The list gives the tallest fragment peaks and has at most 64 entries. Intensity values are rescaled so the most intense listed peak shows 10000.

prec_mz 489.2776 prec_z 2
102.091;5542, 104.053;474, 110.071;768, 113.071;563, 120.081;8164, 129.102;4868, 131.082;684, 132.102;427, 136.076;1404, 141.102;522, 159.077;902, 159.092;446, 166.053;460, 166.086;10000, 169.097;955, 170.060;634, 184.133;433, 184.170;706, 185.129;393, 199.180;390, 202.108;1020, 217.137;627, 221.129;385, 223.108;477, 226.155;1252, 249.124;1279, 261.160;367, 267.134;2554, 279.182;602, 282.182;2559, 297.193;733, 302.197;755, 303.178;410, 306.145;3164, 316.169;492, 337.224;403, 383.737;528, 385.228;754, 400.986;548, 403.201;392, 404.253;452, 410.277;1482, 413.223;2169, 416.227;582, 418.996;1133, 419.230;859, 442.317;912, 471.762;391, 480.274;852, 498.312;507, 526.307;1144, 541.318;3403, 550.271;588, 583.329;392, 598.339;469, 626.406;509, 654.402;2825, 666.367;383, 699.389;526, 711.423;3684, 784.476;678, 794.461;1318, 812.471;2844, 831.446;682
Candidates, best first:
#1 KPALMLGTF (confidence 99%)
Modifications: none; Formula: C46H76N10O11S; Calculated monoisotopic mass: 976.5416 Da; Mass error: -0.9 ppm; Backbone bonds with an ion: 7 of 8; Protein: Bridge-like lipid transfer protein family member 1 (BLTP1, Q2LD37); Protein positions: 2510-2518; Protein's organism: Homo sapiens
Peak labels:
mz,ion
166.086,y1
267.134,y2
226.155,b2
297.193,b3
410.277,b4
541.318,b5
654.402,b6
711.423,b7
812.471,b8
249.124,y2-H2O
306.145,y3-H2O
419.230,y4-H2O
550.271,y5-H2O
831.446,y8-H2O
279.182,b3-H2O
794.461,b8-H2O
626.406,a6
784.476,a8
480.274,precursor-H2O++
131.082,internal GT-CO
141.102,internal PA-CO
159.077,internal GT
169.097,internal PA
185.129,internal AL
282.182,internal PAL
316.169,internal ALM
403.201,internal MLGT
413.223,internal PALM
526.307,internal PALML
583.329,internal PALMLG
104.053,M immonium
120.081,F immonium

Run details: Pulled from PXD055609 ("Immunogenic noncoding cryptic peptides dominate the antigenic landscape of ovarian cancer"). Sample origin: Homo sapiens. Experimental condition: clinical group: metastatic ovarian cancer; extract: HLA class I immunopeptidome. Keep in mind that nobody digested this sample with a protease before measuring it. Acquired on Orbitrap Eclipse with HCD.